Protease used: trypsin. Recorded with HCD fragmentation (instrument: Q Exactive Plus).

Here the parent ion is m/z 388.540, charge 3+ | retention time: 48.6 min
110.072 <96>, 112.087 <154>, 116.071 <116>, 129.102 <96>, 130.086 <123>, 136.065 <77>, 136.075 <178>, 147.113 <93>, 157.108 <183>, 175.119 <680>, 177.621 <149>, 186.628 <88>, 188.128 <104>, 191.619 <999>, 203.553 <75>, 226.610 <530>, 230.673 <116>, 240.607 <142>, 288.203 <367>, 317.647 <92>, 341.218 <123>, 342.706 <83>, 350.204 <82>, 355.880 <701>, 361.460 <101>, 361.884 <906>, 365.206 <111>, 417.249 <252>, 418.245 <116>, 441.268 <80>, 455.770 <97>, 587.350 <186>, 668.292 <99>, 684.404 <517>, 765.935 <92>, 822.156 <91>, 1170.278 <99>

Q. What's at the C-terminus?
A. R = arginine.

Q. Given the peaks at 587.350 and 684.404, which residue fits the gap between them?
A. The residue matching the gap of 97.054 is proline (P), residue mass 97.053.

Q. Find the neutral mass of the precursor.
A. Taking the proton mass 1.00728 off the m/z and then multiplying by 3 gives 1162.598 Da.

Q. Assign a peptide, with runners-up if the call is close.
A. RRS(+79.97)PGLLER
Match confidence: secure
Alternatives: -

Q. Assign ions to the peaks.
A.
  175.12 y1+
  417.25 y3+
  587.35 y5+
  684.40 y6+
  342.71 y6++
  157.11 b2++
  240.61 b3++
  317.65 b5++
  191.62 b3-H3PO4++
  355.88 prec-H3PO4+++
  112.09 imm(R-NH3)

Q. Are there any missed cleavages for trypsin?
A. missed=2; after R1 and R2.